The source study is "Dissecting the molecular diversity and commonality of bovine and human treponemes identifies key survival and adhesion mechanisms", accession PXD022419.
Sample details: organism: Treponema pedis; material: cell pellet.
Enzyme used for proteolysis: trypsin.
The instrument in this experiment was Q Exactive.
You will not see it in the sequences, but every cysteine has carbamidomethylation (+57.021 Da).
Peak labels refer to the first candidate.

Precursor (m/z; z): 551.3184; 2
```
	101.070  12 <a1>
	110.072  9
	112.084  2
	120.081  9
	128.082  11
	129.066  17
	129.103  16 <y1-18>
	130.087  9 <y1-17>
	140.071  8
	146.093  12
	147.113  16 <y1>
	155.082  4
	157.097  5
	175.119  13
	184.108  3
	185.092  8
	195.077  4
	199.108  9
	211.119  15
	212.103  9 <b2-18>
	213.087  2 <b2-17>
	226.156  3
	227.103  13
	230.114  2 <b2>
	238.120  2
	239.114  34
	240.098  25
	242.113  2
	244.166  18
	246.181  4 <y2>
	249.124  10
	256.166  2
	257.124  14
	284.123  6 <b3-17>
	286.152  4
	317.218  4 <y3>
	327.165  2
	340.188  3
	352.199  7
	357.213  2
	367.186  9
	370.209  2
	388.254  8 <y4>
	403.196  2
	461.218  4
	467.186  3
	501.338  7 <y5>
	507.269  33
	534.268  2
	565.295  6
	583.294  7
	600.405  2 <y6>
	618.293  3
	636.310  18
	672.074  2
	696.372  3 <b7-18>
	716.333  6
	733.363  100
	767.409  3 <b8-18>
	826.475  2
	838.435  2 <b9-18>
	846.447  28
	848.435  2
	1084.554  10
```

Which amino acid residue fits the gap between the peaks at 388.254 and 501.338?
gap=113.084; residue=leucine or isoleucine (L/I); residue mass=113.084

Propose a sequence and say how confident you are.
* QTANSVIAAVK | confident, 99%
Probable second peptide in the scan: QQLPEGFQR (2+), giving y1 175.119, b2 257.124, b3 370.209, y4 507.269, y5 636.310, y6 733.363, y7 846.447